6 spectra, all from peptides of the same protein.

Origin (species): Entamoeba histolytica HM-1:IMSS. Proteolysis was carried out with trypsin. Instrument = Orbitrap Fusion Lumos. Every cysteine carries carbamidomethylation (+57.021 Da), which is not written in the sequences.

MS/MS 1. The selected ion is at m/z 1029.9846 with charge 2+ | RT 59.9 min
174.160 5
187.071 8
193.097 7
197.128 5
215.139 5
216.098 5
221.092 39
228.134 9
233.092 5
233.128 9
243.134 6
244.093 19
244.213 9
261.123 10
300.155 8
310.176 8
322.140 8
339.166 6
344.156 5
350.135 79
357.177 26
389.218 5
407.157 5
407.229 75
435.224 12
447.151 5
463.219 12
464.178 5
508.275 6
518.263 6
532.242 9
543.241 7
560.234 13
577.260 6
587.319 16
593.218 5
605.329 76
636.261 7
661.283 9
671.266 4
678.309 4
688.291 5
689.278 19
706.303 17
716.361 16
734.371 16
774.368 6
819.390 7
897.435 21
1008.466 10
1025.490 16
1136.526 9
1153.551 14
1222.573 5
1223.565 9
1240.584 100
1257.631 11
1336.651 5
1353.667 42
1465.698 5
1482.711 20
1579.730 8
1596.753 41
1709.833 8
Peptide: YGEINEISQQYEPTPYK
Chance of being right: 99%
What each peak is: 310.176 = y_2; 407.229 = y_3; 508.275 = y_4; 605.329 = y_5; 734.371 = y_6; 897.435 = y_7; 1025.490 = y_8; 1153.551 = y_9; 1240.584 = y_10; 1353.667 = y_11; 1482.711 = y_12; 1596.753 = y_13; 1709.833 = y_14; 221.092 = b_2; 350.135 = b_3; 463.219 = b_4; 577.260 = b_5; 706.303 = b_6; 819.390 = b_7; 389.218 = y_3-H2O; 587.319 = y_5-H2O; 716.361 = y_6-H2O; 1008.466 = y_8-NH3; 1136.526 = y_9-NH3; 1222.573 = y_10-H2O; 1223.565 = y_10-NH3; 1336.651 = y_11-NH3; 1579.730 = y_13-NH3; 560.234 = b_5-NH3; 688.291 = b_6-H2O; 689.278 = b_6-NH3; 193.097 = a_2; 322.140 = a_3; 435.224 = a_4; 678.309 = a_6; 187.071 = int(GE); 215.139 = int(EI-CO); 216.098 = int(SQ); 228.134 = int(IN); 233.128 = int(PY-CO); 243.134 = int(EI); 244.093 = int(NE); 261.123 = int(PY); 300.155 = int(GEI); 339.166 = int(EIN-H2O); 344.156 = int(SQQ); 357.177 = int(EIN)

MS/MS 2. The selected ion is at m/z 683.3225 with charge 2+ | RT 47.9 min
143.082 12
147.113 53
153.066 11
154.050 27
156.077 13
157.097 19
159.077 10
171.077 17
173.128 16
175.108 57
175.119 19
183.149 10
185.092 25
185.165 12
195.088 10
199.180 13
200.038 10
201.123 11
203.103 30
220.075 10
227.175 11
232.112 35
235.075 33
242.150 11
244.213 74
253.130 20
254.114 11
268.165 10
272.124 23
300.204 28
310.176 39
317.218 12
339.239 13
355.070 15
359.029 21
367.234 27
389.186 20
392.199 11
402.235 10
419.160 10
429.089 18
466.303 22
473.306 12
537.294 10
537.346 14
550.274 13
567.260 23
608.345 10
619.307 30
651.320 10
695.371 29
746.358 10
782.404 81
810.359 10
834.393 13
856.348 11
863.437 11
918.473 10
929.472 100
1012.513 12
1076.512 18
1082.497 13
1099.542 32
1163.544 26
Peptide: TTSM[Oxidation]FSSANLYK
Chance of being right: 99%
What each peak is: 147.113 = y_1; 310.176 = y_2; 608.345 = y_5; 695.371 = y_6; 782.404 = y_7; 929.472 = y_8; 1076.512 = y_9; 1163.544 = y_10; 203.103 = b_2; 1012.513 = y_9-CH4SO; 1099.542 = y_10-CH4SO; 185.092 = b_2-H2O; 272.124 = b_3-H2O; 419.160 = b_4-H2O; 175.108 = a_2; 651.320 = parent-CH4SO++

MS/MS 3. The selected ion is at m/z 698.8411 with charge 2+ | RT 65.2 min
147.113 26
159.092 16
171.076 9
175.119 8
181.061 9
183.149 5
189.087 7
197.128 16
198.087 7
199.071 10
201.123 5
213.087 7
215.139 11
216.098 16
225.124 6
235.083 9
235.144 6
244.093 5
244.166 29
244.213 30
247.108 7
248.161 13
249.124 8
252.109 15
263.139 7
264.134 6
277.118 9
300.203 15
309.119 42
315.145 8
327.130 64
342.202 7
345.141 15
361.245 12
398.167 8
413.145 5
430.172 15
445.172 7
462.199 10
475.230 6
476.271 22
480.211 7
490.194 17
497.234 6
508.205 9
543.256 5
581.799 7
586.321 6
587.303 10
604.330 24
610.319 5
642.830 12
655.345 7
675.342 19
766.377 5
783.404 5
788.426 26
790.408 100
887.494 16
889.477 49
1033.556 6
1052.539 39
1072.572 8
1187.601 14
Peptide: ESQYVWQDLTK
Chance of being right: 99%
What each peak is: 147.113 = y_1; 248.161 = y_2; 361.245 = y_3; 476.271 = y_4; 604.330 = y_5; 790.408 = y_6; 889.477 = y_7; 1052.539 = y_8; 345.141 = b_3; 508.205 = b_4; 586.321 = y_5-H2O; 587.303 = y_5-NH3; 581.799 = y_9-H2O++; 199.071 = b_2-H2O; 327.130 = b_3-H2O; 490.194 = b_4-H2O; 189.087 = a_2; 480.211 = a_4; 197.128 = int(LT-H2O); 198.087 = int(SQ-H2O); 215.139 = int(LT); 216.098 = int(SQ); 235.144 = int(YV-CO); 244.093 = int(QD); 263.139 = int(YV); 315.145 = int(WQ); 430.172 = int(WQD); 543.256 = int(WQDL); 159.092 = imm. W

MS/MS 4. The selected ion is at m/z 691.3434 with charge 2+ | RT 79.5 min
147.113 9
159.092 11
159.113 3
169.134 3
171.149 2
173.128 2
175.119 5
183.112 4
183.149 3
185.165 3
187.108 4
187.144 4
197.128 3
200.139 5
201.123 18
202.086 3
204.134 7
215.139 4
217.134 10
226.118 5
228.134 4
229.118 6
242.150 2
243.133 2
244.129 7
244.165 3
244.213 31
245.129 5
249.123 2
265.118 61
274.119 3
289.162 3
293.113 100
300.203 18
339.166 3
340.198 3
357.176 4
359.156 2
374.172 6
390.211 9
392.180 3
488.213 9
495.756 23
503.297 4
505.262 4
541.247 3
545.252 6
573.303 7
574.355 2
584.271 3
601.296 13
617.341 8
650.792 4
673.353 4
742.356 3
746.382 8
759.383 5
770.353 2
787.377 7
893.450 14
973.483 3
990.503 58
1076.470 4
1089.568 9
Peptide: YEVPFENLWGK
Chance of being right: 99%
What each peak is: 147.113 = y_1; 204.134 = y_2; 390.211 = y_3; 503.297 = y_4; 617.341 = y_5; 746.382 = y_6; 893.450 = y_7; 990.503 = y_8; 495.756 = y_8++; 1089.568 = y_9; 293.113 = b_2; 392.180 = b_3; 187.108 = y_2-NH3; 973.483 = y_8-NH3; 601.296 = y_10-NH3++; 374.172 = b_3-H2O; 265.118 = a_2; 169.134 = int(VP-CO); 197.128 = int(VP); 200.139 = int(NL-CO); 201.123 = int(EV-CO); 217.134 = int(PF-CO); 228.134 = int(NL); 229.118 = int(EV); 245.129 = int(PF); 339.166 = int(ENL-H2O); 357.176 = int(ENL); 488.213 = int(PFEN); 787.377 = int(PFENLW); 159.092 = imm. W

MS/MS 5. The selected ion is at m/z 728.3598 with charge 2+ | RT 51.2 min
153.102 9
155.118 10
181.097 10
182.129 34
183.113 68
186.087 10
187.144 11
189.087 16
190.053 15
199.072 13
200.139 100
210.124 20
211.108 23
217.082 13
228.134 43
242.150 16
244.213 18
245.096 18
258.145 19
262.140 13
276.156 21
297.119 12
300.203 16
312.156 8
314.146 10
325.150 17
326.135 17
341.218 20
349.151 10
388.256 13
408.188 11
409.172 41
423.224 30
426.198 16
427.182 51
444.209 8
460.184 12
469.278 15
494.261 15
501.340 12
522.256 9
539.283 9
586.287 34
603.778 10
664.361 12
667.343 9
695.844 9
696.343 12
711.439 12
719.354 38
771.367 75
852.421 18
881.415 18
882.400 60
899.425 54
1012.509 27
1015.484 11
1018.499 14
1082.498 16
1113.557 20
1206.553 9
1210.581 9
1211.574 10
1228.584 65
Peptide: QVDTIQGQYFEK
Chance of being right: 99%
What each peak is: 276.156 = y_2; 423.224 = y_3; 586.287 = y_4; 771.367 = y_6; 899.425 = y_7; 1012.509 = y_8; 1113.557 = y_9; 1228.584 = y_10; 228.134 = b_2; 444.209 = b_4; 258.145 = y_2-H2O; 881.415 = y_7-H2O; 882.400 = y_7-NH3; 1210.581 = y_10-H2O; 210.124 = b_2-H2O; 211.108 = b_2-NH3; 325.150 = b_3-H2O; 326.135 = b_3-NH3; 426.198 = b_4-H2O; 427.182 = b_4-NH3; 539.283 = b_5-H2O; 667.343 = b_6-H2O; 852.421 = b_8-H2O; 1015.484 = b_9-H2O; 200.139 = a_2; 719.354 = parent-H2O++; 186.087 = int(QG); 189.087 = int(DT-CO); 199.072 = int(DT-H2O); 217.082 = int(DT); 242.150 = int(IQ); 314.146 = int(QGQ); 349.151 = int(GQY); 1211.574 = y_10-H2O M+1

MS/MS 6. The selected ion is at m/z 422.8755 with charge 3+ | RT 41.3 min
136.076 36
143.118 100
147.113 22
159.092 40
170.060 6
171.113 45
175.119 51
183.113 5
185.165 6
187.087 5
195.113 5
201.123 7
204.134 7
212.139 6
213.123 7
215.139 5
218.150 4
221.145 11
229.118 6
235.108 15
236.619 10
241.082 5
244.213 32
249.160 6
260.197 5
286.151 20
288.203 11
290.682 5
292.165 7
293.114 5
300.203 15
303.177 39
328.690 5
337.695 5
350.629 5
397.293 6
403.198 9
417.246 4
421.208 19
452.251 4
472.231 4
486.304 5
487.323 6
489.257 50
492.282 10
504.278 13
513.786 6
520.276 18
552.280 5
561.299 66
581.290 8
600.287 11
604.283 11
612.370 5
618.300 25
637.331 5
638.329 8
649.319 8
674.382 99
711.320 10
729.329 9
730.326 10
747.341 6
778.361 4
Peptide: KYEVEEWQR
Chance of being right: 99%
What each peak is: 175.119 = y_1; 303.177 = y_2; 489.257 = y_3; 618.300 = y_4; 747.341 = y_5; 292.165 = b_2; 421.208 = b_3; 520.276 = b_4; 649.319 = b_5; 778.361 = b_6; 286.151 = y_2-NH3; 472.231 = y_3-NH3; 236.619 = y_3-NH3++; 600.287 = y_4-H2O; 729.329 = y_5-H2O; 403.198 = b_3-H2O; 492.282 = a_4; 136.076 = imm. Y; 159.092 = imm. W
Looks chimeric with: AVLGSIER (2+, m/z 422.75): 171.113 = b_2; 417.246 = y_3; 504.278 = y_4; 561.299 = y_5; 674.382 = y_6

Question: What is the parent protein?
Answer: Oxysterol binding protein, putative (EHI_023470, C4LUQ6).

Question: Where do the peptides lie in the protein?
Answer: YGEINEISQQYEPTPYK (21-37), TTSMFSSANLYK (255-266), QVDTIQGQYFEK (277-288), YEVPFENLWGK (310-320), ESQYVWQDLTK (321-331), KYEVEEWQR (345-353).

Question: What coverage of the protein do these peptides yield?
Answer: They cover 72 of 410 residues (18%).